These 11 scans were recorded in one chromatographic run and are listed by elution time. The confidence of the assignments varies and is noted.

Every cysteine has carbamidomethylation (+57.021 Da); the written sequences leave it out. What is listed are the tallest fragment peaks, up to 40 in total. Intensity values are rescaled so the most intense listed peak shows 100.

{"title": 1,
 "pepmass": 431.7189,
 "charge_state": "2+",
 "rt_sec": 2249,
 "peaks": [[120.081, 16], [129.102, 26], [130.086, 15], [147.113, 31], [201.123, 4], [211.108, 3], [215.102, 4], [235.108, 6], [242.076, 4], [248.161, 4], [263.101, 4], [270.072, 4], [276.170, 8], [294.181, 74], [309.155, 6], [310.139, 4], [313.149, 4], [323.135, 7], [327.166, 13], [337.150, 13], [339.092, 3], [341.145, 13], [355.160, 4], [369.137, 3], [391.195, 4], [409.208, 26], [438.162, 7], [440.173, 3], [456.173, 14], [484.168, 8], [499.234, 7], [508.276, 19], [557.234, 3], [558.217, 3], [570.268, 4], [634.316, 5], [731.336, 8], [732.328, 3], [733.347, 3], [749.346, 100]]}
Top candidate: LD(-h2o)GSVDFK
Chance of being right: 55%
Next best: LDGS(-h2o)VDFK, 35%
The peaks do not settle the modification site.
Protein's organism: Homo sapiens
Neutral mass: 861.423 Da
Ions assigned for the leading candidate:
120.081  imm. F
129.102  y1-H2O
130.086  y1-NH3
147.113  y1
211.108  b2
215.102  VD internal
235.108  DF-CO internal
242.076  D(-h2o)GS internal
263.101  DF internal
276.170  y2-H2O
294.181  y2
327.166  a4
337.150  b4-H2O
341.145  D(-h2o)GSV internal
355.160  b4
391.195  y3-H2O
409.208  y3
508.276  y4
634.316  y6-H2O
731.336  y7-H2O
749.346  y7

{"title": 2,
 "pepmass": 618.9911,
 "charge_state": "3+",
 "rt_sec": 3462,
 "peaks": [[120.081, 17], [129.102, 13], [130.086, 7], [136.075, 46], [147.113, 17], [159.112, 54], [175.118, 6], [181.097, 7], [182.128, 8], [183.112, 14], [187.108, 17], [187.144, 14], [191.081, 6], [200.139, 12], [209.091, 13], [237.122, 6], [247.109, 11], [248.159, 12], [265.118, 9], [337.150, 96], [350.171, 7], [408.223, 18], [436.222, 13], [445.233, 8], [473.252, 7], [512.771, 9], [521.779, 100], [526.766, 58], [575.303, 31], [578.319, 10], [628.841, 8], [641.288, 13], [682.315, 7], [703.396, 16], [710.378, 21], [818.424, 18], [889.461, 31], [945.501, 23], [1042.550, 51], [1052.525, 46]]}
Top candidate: (pyro)-EPQVYTLPPSRDELTK
Chance of being right: 75%
Neutral mass: 1853.951 Da
Ions assigned:
129.102  y1-H2O
130.086  y1-NH3
136.075  imm. Y
147.113  y1
181.097  a2
191.081  b2-H2O
209.091  b2
237.122  YT-CO internal
247.109  YT-H2O internal
248.159  y2
265.118  YT internal
337.150  b3
408.223  a4
436.222  b4
473.252  y8++
512.771  y9-H2O++
521.779  y9++
578.319  y10++
628.841  y11++
682.315  b6-H2O
710.378  y12++
945.501  y8
1042.550  y9

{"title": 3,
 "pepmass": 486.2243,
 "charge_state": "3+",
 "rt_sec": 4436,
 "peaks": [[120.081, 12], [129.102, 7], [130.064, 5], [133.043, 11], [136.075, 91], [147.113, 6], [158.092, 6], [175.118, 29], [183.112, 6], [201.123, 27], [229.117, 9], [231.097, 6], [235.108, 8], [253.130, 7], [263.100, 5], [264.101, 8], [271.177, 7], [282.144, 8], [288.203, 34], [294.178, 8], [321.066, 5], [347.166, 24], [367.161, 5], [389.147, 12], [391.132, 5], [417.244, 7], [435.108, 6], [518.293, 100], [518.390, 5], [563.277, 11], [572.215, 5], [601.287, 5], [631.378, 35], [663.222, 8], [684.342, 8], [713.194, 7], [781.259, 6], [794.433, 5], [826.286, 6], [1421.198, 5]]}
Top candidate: LDCCNYITELR
Chance of being right: 99%
Precursor error: +1.7 ppm
Protein's organism: Homo sapiens
Neutral mass: 1455.651 Da
Cleavage: one end was not made by the enzyme
Ions assigned:
133.043  imm. C(cam)
136.075  imm. Y
158.092  y1-NH3
175.118  y1
201.123  a2
229.117  b2
231.097  TE internal
271.177  y2-NH3
288.203  y2
321.066  CC internal
389.147  b3
417.244  y3
435.108  CCN internal
518.293  y4
631.378  y5
663.222  b5
794.433  y6
826.286  b6

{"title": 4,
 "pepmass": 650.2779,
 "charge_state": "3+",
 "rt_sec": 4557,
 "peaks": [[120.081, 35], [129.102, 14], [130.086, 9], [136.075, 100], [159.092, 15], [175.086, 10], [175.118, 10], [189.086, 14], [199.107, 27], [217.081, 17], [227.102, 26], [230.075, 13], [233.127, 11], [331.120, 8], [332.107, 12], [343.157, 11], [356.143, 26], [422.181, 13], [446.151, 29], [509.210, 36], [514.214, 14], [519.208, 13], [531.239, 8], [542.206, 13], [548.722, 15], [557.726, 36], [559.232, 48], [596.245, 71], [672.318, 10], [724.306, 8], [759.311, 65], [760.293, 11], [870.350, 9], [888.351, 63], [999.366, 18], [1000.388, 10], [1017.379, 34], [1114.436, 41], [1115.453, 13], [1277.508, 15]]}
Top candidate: N(deam)TDNIIYPEEYSSCSR
Chance of being right: 95%
Precursor error: -1.9 ppm
Protein's organism: Homo sapiens
Neutral mass: 1947.812 Da
Ions assigned:
136.075  imm. Y
175.118  y1
189.086  a2
199.107  PE-CO internal
217.081  b2
227.102  PE internal
230.075  DN internal
332.107  b3
343.157  DNI internal
356.143  PEE internal
422.181  y3
446.151  b4
509.210  y4
519.208  YPEE internal
531.239  a5
542.206  b5-NH3
548.722  y9-H2O++
557.726  y9++
559.232  b5
596.245  y5
672.318  b6
759.311  y6
870.350  y7-H2O
888.351  y7
999.366  y8-H2O
1017.379  y8
1114.436  y9
1277.508  y10

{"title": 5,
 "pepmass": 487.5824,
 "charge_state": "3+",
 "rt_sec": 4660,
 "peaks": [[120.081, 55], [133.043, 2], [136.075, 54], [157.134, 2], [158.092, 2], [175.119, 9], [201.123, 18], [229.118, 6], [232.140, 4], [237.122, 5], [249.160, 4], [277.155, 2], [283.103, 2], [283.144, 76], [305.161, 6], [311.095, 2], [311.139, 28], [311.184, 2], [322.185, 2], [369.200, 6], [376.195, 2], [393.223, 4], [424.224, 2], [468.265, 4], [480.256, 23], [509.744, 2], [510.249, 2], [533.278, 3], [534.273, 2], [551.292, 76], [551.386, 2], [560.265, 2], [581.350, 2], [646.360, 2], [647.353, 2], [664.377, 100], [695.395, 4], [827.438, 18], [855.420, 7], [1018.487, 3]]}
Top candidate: DLLTYCNLVHGR
Chance of being right: 99%
Precursor error: +0.8 ppm
Protein's organism: Homo sapiens
Neutral mass: 1459.725 Da
Cleavage: one end was not made by the enzyme
Ions assigned:
133.043  imm. C(cam)
136.075  imm. Y
158.092  y1-NH3
175.119  y1
201.123  a2
229.118  b2
232.140  y2
369.200  y3
468.265  y4
509.744  y8++
510.249  y8++ isotope
560.265  y9++
581.350  y5
695.395  y6
855.420  y7
1018.487  y8

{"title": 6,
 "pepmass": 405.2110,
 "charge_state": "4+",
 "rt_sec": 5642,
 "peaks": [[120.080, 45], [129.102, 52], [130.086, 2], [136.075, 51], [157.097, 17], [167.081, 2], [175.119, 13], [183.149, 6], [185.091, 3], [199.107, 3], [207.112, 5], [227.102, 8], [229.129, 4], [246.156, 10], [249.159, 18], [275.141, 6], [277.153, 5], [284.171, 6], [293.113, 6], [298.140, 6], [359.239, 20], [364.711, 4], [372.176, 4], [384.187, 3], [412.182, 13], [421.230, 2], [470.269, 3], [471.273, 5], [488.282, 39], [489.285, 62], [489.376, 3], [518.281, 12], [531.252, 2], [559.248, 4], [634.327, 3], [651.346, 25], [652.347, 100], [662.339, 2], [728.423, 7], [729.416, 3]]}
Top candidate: PEANFPSFPLPHHK
Chance of being right: 95%
Precursor error: +3.0 ppm
Protein's organism: Homo sapiens
Neutral mass: 1616.815 Da
Cleavage: one end was not made by the enzyme
Ions assigned:
120.080  imm. F
129.102  y1-H2O
130.086  y1-NH3
199.107  a2
227.102  b2
284.171  y2
298.140  b3
364.711  y6++
384.187  a4
412.182  b4
421.230  y3
518.281  y4
531.252  a5
559.248  b5
728.423  y6

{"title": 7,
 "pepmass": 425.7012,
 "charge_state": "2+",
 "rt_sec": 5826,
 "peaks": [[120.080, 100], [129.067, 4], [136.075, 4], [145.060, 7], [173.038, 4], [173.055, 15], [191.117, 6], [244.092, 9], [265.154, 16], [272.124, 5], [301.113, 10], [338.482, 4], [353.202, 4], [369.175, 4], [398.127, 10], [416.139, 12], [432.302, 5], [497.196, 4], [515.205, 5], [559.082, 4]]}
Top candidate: DGAGDVAFV
Chance of being right: 99%
Precursor error: +1.2 ppm
Protein's organism: Homo sapiens
Neutral mass: 849.388 Da
Cleavage: one end was not made by the enzyme
Ions assigned:
120.080  imm. F
129.067  GA internal
145.060  a2
173.055  b2
244.092  b3
265.154  y2
272.124  GDV internal
301.113  b4
398.127  b5-H2O
416.139  b5
497.196  b6-H2O
515.205  b6

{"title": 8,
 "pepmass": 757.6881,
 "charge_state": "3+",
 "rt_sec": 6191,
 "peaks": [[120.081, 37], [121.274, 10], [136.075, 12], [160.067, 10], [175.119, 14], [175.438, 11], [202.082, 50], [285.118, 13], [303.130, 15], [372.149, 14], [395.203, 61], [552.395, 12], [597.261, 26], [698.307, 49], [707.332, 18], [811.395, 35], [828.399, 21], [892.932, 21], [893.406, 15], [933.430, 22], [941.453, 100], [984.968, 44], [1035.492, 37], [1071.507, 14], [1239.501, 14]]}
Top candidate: SNTSPEELGPLANQLTSDYGR plus a sodium ion in place of a proton (+21.982 Da), site not determined
Chance of being right: 90%
Protein's organism: Homo sapiens
Neutral mass: 2270.042 Da
Ions assigned:
136.075  imm. Y
175.119  y1
202.082  b2
285.118  b3-H2O
303.130  b3
372.149  b4-H2O
395.203  y3
597.261  y5
698.307  y6
811.395  y7
828.399  y15++
892.932  y16++
941.453  y17++
984.968  y18++
1035.492  y19++

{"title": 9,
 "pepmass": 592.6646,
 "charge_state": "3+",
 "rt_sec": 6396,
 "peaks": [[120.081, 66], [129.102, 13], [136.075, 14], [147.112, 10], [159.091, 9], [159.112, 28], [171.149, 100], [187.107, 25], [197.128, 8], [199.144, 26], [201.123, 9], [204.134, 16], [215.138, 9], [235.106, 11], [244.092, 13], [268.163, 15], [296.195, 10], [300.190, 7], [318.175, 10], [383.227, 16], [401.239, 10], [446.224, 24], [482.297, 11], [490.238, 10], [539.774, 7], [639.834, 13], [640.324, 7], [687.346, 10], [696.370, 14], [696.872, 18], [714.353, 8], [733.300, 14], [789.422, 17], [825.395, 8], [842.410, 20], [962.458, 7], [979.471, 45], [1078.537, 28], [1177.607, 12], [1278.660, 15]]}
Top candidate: VVSVLTVVHQD(-h2o)WLNGK
Chance of being right: 85%
Precursor error: -0.6 ppm
Protein's organism: Homo sapiens
Neutral mass: 1774.972 Da
Ions assigned:
129.102  y1-H2O
147.112  y1
159.091  imm. W
171.149  a2
187.107  y2-NH3
197.128  LT-H2O internal
199.144  b2
201.123  TV internal
204.134  y2
215.138  LT internal
268.163  b3-H2O
300.190  SVL internal
318.175  y3
401.239  SVLT internal
490.238  y8++
539.774  y9++
639.834  y11++
696.370  y12++
696.872  y12++ isotope
714.353  y6
789.422  y14++
825.395  y7-NH3
842.410  y7
979.471  y8
1078.537  y9
1177.607  y10
1278.660  y11

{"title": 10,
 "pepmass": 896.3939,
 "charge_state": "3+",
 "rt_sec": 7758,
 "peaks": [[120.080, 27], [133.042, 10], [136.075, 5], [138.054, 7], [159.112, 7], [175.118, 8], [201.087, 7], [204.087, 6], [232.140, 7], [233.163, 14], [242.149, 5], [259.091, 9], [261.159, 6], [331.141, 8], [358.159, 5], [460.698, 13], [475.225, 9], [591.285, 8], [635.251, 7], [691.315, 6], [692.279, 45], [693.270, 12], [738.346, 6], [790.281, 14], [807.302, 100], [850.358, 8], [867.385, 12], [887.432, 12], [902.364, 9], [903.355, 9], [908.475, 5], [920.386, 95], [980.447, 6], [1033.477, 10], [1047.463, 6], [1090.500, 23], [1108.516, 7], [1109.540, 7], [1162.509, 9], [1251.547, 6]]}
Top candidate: FLNSFEELQAEECGILN(deam)GCENGR
Chance of being right: 98%
Precursor error: -1.5 ppm
Protein's organism: Homo sapiens
Neutral mass: 2686.160 Da
Ions assigned:
120.080  imm. F
133.042  imm. C(cam)
175.118  y1
201.087  AE internal
232.140  y2
233.163  a2
242.149  LQ internal
259.091  EE internal
261.159  b2
331.141  CGI internal
460.698  y8++
475.225  y4
591.285  b5-H2O
635.251  y5
692.279  y6
738.346  b6
790.281  y7-NH3
807.302  y7
850.358  b7-NH3
867.385  b7
902.364  y8-H2O
903.355  y8-NH3
920.386  y8
1033.477  y9
1090.500  y10
1108.516  b9

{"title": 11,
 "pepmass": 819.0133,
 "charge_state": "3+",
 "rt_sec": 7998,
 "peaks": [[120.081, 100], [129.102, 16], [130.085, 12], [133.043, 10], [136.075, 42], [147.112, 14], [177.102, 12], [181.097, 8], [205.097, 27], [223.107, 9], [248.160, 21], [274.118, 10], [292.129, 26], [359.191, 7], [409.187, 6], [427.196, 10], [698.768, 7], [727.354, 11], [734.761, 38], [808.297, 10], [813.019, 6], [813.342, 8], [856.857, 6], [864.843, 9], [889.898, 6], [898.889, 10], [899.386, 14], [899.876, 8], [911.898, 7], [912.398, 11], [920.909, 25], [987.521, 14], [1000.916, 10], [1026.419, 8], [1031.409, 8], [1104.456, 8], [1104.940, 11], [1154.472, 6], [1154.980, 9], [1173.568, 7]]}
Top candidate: FGSYCPTTCGIADFLSTYQTK + a calcium ion in place of two protons (+37.947 Da) (site open)
Chance of being right: 40%
Neutral mass: 2454.018 Da
Ions assigned:
120.081  imm. F
129.102  y1-H2O
130.085  y1-NH3
133.043  imm. C(cam)
136.075  imm. Y
147.112  y1
177.102  a2
205.097  b2
248.160  y2
274.118  b3-H2O
292.129  b3
359.191  y3-NH3
727.354  y6
813.019  precursor-H2O+++
813.342  precursor-NH3+++
911.898  y16-H2O++
912.398  y16-NH3++
920.909  y16++
987.521  y8
1000.916  y17++
1154.472  y20++
1154.980  y20++ isotope

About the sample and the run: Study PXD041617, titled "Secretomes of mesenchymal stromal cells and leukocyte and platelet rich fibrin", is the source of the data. The origin of the sample is Homo sapiens. Sample conditions: material: L-PRF conditioned medium; extract: conditioned medium, 3 kDa ultrafiltration. Digestion was done with trypsin. The mass spectrometer used was LTQ Orbitrap Elite, with HCD as the fragmentation method.